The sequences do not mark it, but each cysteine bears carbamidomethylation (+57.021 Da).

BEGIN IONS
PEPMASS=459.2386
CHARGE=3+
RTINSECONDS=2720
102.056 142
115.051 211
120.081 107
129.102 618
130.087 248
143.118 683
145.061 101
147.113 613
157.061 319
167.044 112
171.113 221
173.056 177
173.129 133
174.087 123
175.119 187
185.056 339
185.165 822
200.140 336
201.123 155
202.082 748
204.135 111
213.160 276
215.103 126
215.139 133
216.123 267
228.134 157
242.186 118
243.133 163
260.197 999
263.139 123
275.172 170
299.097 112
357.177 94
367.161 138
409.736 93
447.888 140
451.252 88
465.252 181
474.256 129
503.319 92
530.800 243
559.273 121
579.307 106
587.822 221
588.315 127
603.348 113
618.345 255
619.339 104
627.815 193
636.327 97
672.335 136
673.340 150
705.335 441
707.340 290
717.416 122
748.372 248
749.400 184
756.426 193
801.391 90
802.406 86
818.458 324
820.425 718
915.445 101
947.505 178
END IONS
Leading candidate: SNNLETVDKDLK
Reliability: probable
Modified residues: none
Monoisotopic mass: 1374.6991 Da
Mass error: -3.7 ppm
Share of listed intensity explained: 41%
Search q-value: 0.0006
Measured neutral mass: 1374.694 Da
Residues whose order the peaks leave open: S1-N2, K9-D10
Marked peaks:
147.11  y1
260.20  y2
503.32  y4
618.35  y5
717.42  y6
818.46  y7
409.74  y7^2
947.51  y8
474.26  y8^2
530.80  y9^2
587.82  y10^2
202.08  b2
129.10  y1-H2O
130.09  y1-NH3
242.19  y2-H2O
465.25  y8-H2O^2
579.31  y10-NH3^2
636.33  y11-NH3^2
185.06  b2-NH3
299.10  b3-NH3
174.09  a2
357.18  internal-NLE
102.06  imm. E

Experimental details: The study's record names Caenorhabditis briggsae and Pristionchus pacificus. Experimental condition: material: whole animals (gravid adults); genotype: wild type; treatment: IgG control (rabbit IgG); time: adult; extract: immunoprecipitation. Protease used: trypsin. Instrument: Q Exactive Plus (fragmentation by HCD).